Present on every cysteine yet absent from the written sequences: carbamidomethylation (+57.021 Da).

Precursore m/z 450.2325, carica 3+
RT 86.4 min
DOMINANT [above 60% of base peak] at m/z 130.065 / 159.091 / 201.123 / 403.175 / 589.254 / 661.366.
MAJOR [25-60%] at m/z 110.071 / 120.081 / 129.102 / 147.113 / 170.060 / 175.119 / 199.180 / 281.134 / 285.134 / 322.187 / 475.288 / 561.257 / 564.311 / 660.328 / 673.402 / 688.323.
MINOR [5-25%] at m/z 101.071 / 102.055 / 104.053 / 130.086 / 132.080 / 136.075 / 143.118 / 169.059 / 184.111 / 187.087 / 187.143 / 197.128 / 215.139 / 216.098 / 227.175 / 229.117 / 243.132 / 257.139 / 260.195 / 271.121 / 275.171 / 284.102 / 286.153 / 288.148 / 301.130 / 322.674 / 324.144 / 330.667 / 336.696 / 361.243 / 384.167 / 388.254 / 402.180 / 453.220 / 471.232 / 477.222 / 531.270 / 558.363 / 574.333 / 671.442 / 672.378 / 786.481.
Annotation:
ion	m/z
M immonium	104.053
y1-H2O	129.102
y1-NH3	130.086
y1	147.113
W immonium	159.091
y2	260.195
b2-NH3	271.121
b2	288.148
y5-NH3 2+	322.674
y3	361.243
internal WNT-H2O	384.167
internal WNT	402.180
b3	403.175
y4	475.288
y8 2+	531.270
a4	561.257
b4	589.254
a5	660.328
y5	661.366
b5	688.323
Top hit: MRDWVWNTLK
How sure: 99%
Modified residues: none; Molecular formula: C62H93N17O15S; Calculated monoisotopic mass: 1347.6758 Da; Precursor error: -0.1 ppm; Matched intensity: 43%; Backbone bonds with an ion: 8 of 9; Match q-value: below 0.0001; Protein: Citrate synthase (MEDL_8294, A0A8S3QET5); Protein's organism: Mytilus edulis

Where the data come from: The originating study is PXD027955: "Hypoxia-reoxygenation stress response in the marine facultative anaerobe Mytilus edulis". The biological material was derived from Mytilus edulis. Conditions of this sample: material: digestive gland mitochondria; extract: phosphoprotein enrichment; treatment: hypoxia-reoxygenation (10 min anoxia, 15 min reoxygenation). The sample was digested using trypsin. The mass spectrometer used for acquisition was Q Exactive.